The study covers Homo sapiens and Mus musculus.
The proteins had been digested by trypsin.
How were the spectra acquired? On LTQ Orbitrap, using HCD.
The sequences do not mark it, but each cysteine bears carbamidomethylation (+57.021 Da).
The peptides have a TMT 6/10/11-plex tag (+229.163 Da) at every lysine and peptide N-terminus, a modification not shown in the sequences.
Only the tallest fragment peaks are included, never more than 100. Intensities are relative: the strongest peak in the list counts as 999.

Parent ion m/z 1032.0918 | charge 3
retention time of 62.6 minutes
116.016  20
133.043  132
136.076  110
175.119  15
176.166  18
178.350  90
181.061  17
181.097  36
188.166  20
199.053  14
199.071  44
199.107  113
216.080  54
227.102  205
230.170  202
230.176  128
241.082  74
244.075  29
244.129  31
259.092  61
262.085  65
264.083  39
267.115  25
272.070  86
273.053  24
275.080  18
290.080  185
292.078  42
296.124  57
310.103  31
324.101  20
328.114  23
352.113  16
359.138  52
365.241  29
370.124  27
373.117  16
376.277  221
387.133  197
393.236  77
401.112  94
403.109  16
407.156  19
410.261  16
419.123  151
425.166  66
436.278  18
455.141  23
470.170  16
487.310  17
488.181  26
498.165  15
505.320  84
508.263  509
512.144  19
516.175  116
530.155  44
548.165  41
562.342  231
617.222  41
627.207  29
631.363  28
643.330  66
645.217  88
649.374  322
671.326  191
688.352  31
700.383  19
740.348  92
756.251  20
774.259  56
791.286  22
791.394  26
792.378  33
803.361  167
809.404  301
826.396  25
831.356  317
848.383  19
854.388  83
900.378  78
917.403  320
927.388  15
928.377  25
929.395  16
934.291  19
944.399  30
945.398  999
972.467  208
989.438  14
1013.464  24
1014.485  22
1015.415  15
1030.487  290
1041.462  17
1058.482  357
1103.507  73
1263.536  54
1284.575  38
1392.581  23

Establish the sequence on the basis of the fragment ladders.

The precursor appears at m/z 1032.0918 with charge 3+; its neutral mass is 3093.254 Da.

y ladder, read from the C-terminal end, beginning with water plus a proton (19.018):
y1 376.277: +357.259 = K(+229.16)
y2 505.320: +129.043 = E
y3 562.342: +57.022 = G
y4 649.374: +87.032 = S
y5 809.404: +160.030 = C(+57.02)
y6 972.467: +163.063 = Y
y7 1103.507: +131.040 = M
y8 1263.536: +160.029 = C(+57.02)
y9 1392.581: +129.045 = E
From the last y ion up to MH+: 1701.68 = a gap, left open

b ladder, read from the N-terminal end, beginning with a proton (1.007):
b1 393.236: +392.229 = Y with the terminal +229.16
b2 508.263: +115.027 = D
b3 671.326: +163.063 = Y
b4 831.356: +160.030 = C(+57.02)
b5 945.398: +114.042 = N
b6 1058.482: +113.084 = L/I
b8 1284.575: +226.093 = a gap that may be E + P (this step gives no order)

Joining the ladders at b 1284.575 and y 1392.581: 418.11 = a gap, left open

These steps get as far as YDYCNL<gap 226.093><gap 418.11>ECMYCSGEK, leaving the gaps open. Mass does not tell L from I, so L stands for either.

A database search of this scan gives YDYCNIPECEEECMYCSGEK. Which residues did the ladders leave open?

226.093 = PE (calculated 226.095)
418.11 = C[Carbamidomethyl]EE (calculated 418.116)
Peptide mass: 3093.258 Da (calculated).

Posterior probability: 99%
Fragment ions:
133.043: C(cam) immonium
136.076: Y immonium
199.107: int. PE-CO
227.102: int. PE
230.170: tag ion
241.082: int. EE-H2O
259.092: int. EE
262.085: int. EC-CO
264.083: int. CM-CO
272.070: int. EC-H2O
275.080: int. CN
290.080: int. EC
292.078: int. CM
324.101: int. YC
365.241: a1
376.277: y1
387.133: int. PEC
393.236: b1
401.112: int. ECE-H2O
419.123: int. ECE
455.141: int. CMY
487.310: y2-H2O
505.320: y2
508.263: b2
516.175: int. PECE
548.165: int. ECEE
562.342: y3
631.363: y4-H2O
643.330: a3
645.217: int. PECEE
649.374: y4
671.326: b3
774.259: int. PECEEE
791.394: y5-H2O
792.378: y5-NH3
803.361: a4
809.404: y5
831.356: b4
917.403: a5
927.388: b5-H2O
928.377: b5-NH3
945.398: b5
972.467: y6
1030.487: a6
1041.462: b6-NH3
1058.482: b6
1103.507: y7
1263.536: y8
1284.575: b8
1392.581: y9